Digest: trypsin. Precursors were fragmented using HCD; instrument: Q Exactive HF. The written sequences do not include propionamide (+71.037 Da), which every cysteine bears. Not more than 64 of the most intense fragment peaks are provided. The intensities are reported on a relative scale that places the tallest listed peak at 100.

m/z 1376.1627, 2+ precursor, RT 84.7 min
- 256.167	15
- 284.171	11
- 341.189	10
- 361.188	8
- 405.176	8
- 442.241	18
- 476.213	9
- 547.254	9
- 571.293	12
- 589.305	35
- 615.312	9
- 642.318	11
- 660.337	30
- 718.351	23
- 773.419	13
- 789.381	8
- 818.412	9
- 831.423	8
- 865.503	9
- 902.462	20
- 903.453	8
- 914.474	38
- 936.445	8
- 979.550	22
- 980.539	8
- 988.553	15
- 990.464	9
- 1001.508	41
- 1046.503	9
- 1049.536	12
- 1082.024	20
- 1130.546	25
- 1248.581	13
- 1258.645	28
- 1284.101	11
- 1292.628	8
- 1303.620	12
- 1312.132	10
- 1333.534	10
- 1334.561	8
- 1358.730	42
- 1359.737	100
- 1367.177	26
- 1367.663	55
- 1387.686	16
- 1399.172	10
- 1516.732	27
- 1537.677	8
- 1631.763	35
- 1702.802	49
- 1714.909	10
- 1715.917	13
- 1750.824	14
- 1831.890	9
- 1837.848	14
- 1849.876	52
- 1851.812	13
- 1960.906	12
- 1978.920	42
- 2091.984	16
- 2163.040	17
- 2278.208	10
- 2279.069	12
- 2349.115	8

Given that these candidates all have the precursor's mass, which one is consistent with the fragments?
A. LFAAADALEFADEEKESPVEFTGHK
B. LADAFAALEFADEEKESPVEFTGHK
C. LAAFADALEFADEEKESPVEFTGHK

C
Totals of matched b and y ions: 26 for A, 26 for B and 29 for C.

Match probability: 0.99
Peaks accounted for:
b3: 256.17
y2: 284.17
y3: 341.19
internal-AAFA: 361.19
internal-AFAD: 405.18
y4: 442.24
b6-H2O: 571.29
b6: 589.31
b7-H2O: 642.32
b7: 660.34
y6: 718.35
b8: 773.42
b9: 902.46
y8: 914.47
y9: 1001.51
y18++: 1046.50
b10: 1049.54
b20++: 1082.02
y10: 1130.55
y22++: 1248.58
y11: 1258.65
y23++: 1284.10
parent-H2O++: 1367.18
parent-NH3++: 1367.66
y12: 1387.69
y13: 1516.73
y14: 1631.76
y15: 1702.80
b16: 1750.82
b17: 1837.85
y16: 1849.88
y17-H2O: 1960.91
y17: 1978.92
y18: 2091.98
b20: 2163.04
y21: 2349.12